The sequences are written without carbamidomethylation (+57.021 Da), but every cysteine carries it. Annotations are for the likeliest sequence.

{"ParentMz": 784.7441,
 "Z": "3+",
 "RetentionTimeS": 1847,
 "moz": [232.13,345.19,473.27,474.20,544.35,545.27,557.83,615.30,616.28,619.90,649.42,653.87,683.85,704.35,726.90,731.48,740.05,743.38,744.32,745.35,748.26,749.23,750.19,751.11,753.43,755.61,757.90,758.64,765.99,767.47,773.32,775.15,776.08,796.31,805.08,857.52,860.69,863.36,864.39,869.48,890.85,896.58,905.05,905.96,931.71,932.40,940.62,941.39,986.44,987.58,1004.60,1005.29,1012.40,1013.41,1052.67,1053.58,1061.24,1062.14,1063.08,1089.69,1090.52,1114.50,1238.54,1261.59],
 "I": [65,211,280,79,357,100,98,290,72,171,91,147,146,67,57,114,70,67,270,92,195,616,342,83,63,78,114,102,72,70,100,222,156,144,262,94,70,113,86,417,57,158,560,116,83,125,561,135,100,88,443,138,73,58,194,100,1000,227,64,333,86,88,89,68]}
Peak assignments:
- 232.13: y2 +GR
- 345.19: y3 +L
- 473.27: y4 +Q
- 544.35: y5 +A
- 615.30: y6 +A
- 744.32: y7 +E
- 857.52: y8 +L
- 986.44: y9 +E
- 1114.50: y10 +Q
- 557.83: y10^2+
- 1238.54: b11
- 619.90: b11^2+
- 683.85: b12^2+ +Q
- 748.26: b13^2+ +E
- 805.08: b14^2+ +L
- 869.48: b15^2+ +E
- 905.05: b16^2+ +A
- 940.62: b17^2+ +A
- 1004.60: b18^2+ +Q
- 1061.24: b19^2+ +L
- 1089.69: b20^2+ +G
- 474.20: y4 M+1
- 616.28: y6 M+1
- 745.35: y7 M+1
Peptide call: DITENPKNLNVQELEAAQLGR
How sure: 99%
Next best: none
Precursor error: +1.0 ppm; Order not shown by the fragments: D1-V11

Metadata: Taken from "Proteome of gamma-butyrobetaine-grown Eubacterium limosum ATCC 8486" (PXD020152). Sample source (organism): Eubacterium limosum. Digested with trypsin. Mass spectrometer: Orbitrap Fusion. Fragment masses are of low resolution, good to about 0.5 m/z.